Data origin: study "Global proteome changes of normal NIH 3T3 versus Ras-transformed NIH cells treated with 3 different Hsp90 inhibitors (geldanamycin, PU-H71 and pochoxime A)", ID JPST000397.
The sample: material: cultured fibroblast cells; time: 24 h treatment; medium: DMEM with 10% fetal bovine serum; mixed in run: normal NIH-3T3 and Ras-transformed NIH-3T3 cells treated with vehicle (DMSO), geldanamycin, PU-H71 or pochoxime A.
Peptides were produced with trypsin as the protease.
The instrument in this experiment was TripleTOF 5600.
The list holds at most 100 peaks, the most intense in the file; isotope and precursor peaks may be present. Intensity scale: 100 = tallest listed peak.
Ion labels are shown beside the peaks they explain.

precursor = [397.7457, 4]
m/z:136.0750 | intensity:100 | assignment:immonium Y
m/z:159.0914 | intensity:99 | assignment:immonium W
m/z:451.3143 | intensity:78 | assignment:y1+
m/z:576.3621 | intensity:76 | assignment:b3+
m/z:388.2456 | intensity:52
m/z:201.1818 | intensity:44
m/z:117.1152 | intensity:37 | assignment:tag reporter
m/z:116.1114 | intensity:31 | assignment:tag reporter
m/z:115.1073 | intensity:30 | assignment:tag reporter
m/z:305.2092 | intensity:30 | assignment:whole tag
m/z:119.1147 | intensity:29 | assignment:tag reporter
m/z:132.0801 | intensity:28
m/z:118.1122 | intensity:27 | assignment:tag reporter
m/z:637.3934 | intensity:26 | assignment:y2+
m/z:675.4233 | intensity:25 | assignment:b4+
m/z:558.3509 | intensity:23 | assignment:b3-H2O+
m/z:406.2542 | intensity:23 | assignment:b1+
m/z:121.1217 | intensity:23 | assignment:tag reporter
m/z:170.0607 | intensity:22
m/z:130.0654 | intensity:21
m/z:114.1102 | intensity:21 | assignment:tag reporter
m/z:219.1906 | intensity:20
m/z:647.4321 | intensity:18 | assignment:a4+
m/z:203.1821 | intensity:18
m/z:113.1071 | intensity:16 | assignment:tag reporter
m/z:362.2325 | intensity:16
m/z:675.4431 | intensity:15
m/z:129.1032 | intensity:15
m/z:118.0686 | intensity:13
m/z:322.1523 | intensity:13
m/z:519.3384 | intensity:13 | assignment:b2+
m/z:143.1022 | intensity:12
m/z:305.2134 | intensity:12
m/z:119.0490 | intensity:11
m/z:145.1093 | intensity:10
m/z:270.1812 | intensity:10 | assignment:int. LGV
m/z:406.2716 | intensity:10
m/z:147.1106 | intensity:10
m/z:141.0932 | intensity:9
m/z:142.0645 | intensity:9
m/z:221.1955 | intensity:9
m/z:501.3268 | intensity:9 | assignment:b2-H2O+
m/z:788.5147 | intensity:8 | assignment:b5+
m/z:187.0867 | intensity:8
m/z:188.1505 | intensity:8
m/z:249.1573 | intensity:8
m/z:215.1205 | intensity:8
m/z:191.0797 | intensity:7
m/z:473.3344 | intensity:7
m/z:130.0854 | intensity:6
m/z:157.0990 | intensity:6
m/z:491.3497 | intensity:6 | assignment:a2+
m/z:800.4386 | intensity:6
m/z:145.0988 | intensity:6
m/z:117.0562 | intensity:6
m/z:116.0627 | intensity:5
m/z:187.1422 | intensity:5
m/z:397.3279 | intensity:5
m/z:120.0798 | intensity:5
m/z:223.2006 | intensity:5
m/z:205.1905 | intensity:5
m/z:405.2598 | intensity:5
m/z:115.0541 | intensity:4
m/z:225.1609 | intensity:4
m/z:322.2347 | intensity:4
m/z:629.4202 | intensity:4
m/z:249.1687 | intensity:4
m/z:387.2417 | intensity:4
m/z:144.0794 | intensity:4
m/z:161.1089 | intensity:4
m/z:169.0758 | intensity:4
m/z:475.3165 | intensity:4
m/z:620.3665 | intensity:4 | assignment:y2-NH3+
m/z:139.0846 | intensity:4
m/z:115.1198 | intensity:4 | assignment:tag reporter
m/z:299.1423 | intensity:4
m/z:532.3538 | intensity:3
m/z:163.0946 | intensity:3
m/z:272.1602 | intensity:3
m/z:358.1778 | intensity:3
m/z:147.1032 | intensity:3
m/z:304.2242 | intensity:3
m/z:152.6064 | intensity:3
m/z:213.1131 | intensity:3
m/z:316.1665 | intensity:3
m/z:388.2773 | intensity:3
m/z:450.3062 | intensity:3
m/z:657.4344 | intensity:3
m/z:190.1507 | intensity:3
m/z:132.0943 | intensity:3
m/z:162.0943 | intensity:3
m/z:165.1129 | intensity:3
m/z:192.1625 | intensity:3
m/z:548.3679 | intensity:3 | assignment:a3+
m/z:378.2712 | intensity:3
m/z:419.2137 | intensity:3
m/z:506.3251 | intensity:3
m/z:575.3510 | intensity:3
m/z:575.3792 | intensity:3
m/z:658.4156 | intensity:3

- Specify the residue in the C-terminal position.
  Lysine [K].

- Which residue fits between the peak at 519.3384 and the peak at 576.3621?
  The step is 57.0237; glycine (G) has residue mass 57.0215 and matches it.

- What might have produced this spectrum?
  [+304.2054]-TLGVLYWK[+304.2054] (high, 99%)

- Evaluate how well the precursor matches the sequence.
  We calculate m/z 397.7484, so the error is -6.8 ppm.

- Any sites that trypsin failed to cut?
  There are none.

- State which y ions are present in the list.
  y1 and y2.